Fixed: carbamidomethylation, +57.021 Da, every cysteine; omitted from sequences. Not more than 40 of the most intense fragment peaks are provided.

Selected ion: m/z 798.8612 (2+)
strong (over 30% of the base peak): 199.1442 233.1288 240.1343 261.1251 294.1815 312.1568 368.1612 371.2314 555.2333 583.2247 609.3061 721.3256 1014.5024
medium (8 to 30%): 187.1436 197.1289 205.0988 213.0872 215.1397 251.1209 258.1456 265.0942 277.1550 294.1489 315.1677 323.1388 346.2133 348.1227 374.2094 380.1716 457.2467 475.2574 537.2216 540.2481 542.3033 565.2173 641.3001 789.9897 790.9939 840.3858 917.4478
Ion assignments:
| m/z | ion |
|---|---|
| 277.1550 | y2-NH3 |
| 294.1815 | y2 |
| 348.1227 | int(TMD) |
| 374.2094 | int(PYL) |
| 475.2574 | int(PYLT) |
| 540.2481 | y4 |
| 555.2333 | a5 |
| 565.2173 | b5-H2O |
| 583.2247 | b5 |
| 641.3001 | y5 |
| 721.3256 | int(PYLTMD) |
| 917.4478 | y7 |
| 1014.5024 | y8 |
Top hit: GDWSHPYLTMDFK - 0.80
Observed mass: 1595.708 Da

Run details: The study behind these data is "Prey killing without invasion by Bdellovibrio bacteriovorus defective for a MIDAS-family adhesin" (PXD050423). Sample details: organism: Escherichia coli prey with Bdellovibrio bacteriovorus predator; strain: B. bacteriovorus HD100 Δbd0875 on E. coli S17-1; material: empty bdelloplasts enriched by Percoll gradient; genotype: predator deletion of bd0875 (MIDAS adhesin). The peptides result from digestion with trypsin. Instrument = Q Exactive; fragmentation = HCD.